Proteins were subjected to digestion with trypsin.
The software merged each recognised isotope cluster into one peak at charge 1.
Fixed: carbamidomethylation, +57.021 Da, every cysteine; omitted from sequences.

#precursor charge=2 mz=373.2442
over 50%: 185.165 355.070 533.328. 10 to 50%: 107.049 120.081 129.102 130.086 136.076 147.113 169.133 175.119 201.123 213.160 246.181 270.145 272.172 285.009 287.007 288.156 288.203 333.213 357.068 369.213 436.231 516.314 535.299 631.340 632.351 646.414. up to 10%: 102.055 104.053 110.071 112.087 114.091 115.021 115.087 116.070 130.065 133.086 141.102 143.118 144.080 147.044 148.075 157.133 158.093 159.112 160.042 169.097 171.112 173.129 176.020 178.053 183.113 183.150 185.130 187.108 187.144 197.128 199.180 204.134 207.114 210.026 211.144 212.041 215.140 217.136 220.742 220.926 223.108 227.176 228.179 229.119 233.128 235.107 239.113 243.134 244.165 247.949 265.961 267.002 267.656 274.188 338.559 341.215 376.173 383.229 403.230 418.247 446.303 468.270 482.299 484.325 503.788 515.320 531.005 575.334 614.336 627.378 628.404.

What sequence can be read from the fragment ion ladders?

With m/z 373.2442 and charge 2+, the precursor has a neutral mass of 744.474 Da.

y ladder, read from the C-terminal end, beginning with water plus a proton (19.018):
y1 147.113: +128.095 = K
y2 246.181: +99.068 = V
y3 333.213: +87.032 = S
y5 533.328: +200.115 = possibly L/I + S, or T + V (order not shown)
y6 646.414: +113.086 = L/I
MH+ minus the last y ion: 99.07 = V

That gives VL<200.115>SVK; these steps do not settle the rest. L is written for L/I.

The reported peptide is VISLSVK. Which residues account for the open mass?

200.115 Da is SL, whose residues add up to 200.116.
Total: 744.475 Da calculated, 744.474 Da from the precursor.

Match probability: 99%
Labelled peaks:
mz,ion
147.113,y1
246.181,y2
333.213,y3
533.328,y5
646.414,y6
213.160,b2
129.102,y1-H2O
130.086,y1-NH3
215.140,y4-NH3(2+)
515.320,y5-H2O
628.404,y6-H2O
482.299,b5-H2O
185.165,a2
270.145,int. SLS-H2O
288.156,int. SLS